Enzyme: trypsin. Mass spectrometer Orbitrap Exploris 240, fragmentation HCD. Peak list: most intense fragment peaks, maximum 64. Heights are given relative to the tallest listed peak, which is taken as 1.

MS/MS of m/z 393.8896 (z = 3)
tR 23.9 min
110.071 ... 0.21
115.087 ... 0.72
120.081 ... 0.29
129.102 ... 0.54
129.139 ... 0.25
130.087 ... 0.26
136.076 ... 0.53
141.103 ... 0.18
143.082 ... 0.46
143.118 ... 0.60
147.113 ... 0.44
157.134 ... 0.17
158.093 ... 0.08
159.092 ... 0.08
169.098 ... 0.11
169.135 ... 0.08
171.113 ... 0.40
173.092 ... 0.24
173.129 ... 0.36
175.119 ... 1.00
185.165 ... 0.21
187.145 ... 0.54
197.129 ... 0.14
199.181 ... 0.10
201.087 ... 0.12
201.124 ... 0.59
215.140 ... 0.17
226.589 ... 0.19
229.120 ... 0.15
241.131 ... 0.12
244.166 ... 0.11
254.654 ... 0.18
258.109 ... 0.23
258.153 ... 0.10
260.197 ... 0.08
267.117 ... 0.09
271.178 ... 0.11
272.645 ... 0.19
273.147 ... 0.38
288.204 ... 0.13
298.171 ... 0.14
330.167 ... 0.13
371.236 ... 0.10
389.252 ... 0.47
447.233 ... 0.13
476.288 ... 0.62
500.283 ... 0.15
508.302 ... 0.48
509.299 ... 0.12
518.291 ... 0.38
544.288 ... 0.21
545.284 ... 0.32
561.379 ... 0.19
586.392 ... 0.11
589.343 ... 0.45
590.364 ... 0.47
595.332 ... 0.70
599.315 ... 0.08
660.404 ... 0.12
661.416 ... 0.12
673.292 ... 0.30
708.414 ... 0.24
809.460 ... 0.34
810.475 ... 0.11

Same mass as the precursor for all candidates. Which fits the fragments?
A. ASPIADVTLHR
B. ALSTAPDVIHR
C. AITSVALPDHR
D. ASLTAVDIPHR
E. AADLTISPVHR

E
Per candidate, the matched b and y ions number 1 for A, 1 for B, 1 for C, 1 for D and 9 for E.

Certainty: confident, 99%
Marked peaks: 110.071: imm H, 115.087: a2, 143.082: b2, 158.093: y1-NH3, 175.119: y1, 254.654: y4²⁺, 258.109: b3, 298.171: y5²⁺, 330.167: int. DLT, 508.302: y4, 595.332: y5, 708.414: y6, 809.460: y7